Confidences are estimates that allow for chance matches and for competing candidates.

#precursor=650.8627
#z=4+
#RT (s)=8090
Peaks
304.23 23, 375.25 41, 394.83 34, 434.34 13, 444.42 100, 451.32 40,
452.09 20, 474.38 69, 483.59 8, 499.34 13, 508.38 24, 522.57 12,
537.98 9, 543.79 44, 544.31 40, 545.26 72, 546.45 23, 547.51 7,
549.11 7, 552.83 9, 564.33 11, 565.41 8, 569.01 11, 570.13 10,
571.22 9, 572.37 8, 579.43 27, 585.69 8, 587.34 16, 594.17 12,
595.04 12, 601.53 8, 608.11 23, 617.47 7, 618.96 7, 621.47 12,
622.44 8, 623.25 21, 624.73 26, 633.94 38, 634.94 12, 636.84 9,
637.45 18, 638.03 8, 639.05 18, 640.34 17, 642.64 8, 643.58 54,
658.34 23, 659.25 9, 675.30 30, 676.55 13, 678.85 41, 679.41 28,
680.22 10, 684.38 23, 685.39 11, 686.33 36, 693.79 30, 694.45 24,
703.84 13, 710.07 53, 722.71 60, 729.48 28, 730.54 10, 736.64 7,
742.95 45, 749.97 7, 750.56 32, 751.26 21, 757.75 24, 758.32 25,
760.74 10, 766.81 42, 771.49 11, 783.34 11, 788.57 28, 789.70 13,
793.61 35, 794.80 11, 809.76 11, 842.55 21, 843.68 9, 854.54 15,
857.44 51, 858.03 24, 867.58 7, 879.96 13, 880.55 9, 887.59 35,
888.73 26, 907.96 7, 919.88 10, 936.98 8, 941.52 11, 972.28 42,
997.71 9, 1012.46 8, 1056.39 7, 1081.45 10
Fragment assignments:
304.23	y2
375.25	y3
474.38	y4
545.26	y5
579.43	y11^2+
658.34	y6 or y13^2+
675.30	b3
693.79	y14^2+
722.71	b11^2+
729.48	y7
730.54	y7 iso1
751.26	b12^2+
771.49	b4-NH3
788.57	b4
789.70	b4 iso1
793.61	y16^2+
842.55	y8
843.68	y8 iso1
857.44	y17^2+
879.96	b14^2+
887.59	b5
972.28	b16^2+
Proposed peptide: [TMTpro]-LQELVQAQAASGEELALAVAER, probability 0.99
Modifications: a TMTpro tag on the N-terminus; Precursor error: +2.9 ppm; Bond coverage: 14 of 21; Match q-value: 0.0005; Source protein: Retinaldehyde-binding protein 1 (Rlbp1, Q9Z275); Protein positions: 66-87; Measured neutral mass: 2599.422 Da

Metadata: The sample was sourced from Mus musculus. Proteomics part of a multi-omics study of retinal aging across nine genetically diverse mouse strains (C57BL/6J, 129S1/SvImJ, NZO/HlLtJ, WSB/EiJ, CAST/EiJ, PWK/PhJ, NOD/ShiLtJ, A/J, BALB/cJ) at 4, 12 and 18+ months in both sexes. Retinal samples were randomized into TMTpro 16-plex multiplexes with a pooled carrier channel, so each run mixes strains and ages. The sample: material: retina; mixed conditions: nine mouse strains at 4, 12 and 18 months, both sexes, plus pooled carrier channel. Proteins were cut into peptides with trypsin. Peptides were fragmented with CID and the spectra were recorded on Orbitrap Eclipse. Fragments were measured at unit resolution, so match them within 0.5 m/z.